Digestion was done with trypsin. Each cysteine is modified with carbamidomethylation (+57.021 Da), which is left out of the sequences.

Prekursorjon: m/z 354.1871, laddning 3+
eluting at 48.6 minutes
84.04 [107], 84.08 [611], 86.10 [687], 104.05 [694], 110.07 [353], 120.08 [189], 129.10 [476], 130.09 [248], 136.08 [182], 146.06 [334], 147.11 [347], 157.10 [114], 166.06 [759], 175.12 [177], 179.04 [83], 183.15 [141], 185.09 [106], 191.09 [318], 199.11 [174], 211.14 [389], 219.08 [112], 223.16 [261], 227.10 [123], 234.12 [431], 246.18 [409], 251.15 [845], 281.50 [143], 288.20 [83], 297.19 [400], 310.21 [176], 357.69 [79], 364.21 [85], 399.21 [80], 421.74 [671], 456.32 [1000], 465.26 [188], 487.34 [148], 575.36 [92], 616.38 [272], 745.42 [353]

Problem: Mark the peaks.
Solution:
  147.11 y1
  487.34 y4
  616.38 y5
  745.42 y6
  421.74 y7++
  281.50 y7+++
  465.26 y8++
  219.08 b2
  129.10 y1-H2O
  130.09 y1-NH3
  364.21 y6-H2O++
  191.09 a2
  84.04 immonium E-H2O
  84.08 immonium K-NH3
  86.10 immonium L/I
  104.05 immonium M

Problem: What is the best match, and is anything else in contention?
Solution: MSPEEIRAK, 0.99